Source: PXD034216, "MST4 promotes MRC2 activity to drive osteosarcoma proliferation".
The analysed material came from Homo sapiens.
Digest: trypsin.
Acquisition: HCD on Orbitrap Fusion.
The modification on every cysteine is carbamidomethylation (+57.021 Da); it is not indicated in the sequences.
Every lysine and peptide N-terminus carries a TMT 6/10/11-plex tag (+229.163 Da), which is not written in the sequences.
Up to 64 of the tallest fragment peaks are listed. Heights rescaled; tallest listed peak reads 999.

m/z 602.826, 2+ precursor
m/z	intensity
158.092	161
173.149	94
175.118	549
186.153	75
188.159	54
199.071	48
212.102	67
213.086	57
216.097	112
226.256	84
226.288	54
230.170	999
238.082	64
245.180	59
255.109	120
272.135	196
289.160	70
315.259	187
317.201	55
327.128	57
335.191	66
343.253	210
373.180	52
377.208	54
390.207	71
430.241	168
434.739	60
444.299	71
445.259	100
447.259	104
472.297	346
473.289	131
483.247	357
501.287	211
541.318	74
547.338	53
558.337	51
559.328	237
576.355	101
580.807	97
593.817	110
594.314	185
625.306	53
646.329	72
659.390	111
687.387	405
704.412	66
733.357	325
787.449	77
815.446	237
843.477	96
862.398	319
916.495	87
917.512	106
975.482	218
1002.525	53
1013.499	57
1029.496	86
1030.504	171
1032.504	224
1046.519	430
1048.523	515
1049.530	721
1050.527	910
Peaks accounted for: 158.09 y1-NH3; 175.12 y1; 230.17 whole tag; 272.14 y2-NH3; 289.16 y2; 315.26 a1; 343.25 b1; 373.18 y3-NH3; 390.21 y3; 444.30 a2; 472.30 b2; 541.32 b3-H2O; 559.33 b3; 593.82 parent-H2O++; 594.31 parent-NH3++; 646.33 y5; 659.39 a4; 687.39 b4; 733.36 y6; 787.45 a5; 815.45 b5; 862.40 y7; 916.50 b6; 1013.50 b7-NH3
Possible identities: {"LESQQTNR": "firm, 99%"}
Elemental formula: C46[13C]4H86N15[15N]O18; Theoretical neutral mass: 1203.6411 Da; Explained intensity: 46%; Bonds covered: 7 of 7; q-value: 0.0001; Organism: Homo sapiens